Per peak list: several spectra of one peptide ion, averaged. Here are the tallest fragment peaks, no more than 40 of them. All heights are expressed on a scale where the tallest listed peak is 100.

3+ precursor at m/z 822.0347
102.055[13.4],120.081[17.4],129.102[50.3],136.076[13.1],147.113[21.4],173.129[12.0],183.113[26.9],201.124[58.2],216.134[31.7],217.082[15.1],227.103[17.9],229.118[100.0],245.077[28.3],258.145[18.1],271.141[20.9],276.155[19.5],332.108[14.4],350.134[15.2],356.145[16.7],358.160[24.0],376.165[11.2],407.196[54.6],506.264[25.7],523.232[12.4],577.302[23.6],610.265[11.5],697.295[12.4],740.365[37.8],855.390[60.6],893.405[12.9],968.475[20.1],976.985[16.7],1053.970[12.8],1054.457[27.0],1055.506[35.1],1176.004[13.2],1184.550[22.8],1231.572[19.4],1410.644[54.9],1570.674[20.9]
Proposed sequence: LDESSFSKC[Carbamidomethyl]PEESIDYAVMEK (99%)
Chemical formula: C105H162N24O40S2
Calculated monoisotopic mass: 2463.0822 Da
Marked peaks: 229.118 b(2); 855.390 y(7); 201.124 a(2); 1410.644 y(12); 407.196 y(3); 129.102 y(1)-H2O; 740.365 y(6); 1055.506 y(9); 216.134 int. SK; 245.077 int. DE; 1054.457 b(9); 506.264 y(4); 358.160 b(3); 577.302 y(5); 1184.550 y(10); 147.113 y(1); 1570.674 y(13); 968.475 y(8); 276.155 y(2); 258.145 y(2)-H2O; 227.103 int. PE; 120.081 immonium F; 356.145 int. PEE; 350.134 int. DYA; 217.082 int. ES; 332.108 int. DES; 102.055 immonium E; 1176.004 y(20)(2+); 136.076 immonium Y; 893.405 y(15)(2+); 1053.970 y(18)(2+); 523.232 int. FSKC[Carbamidomethyl]; 376.165 int. SKC[Carbamidomethyl]

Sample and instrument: The sample comes from Escherichia coli. Peptide fragmentation: HCD.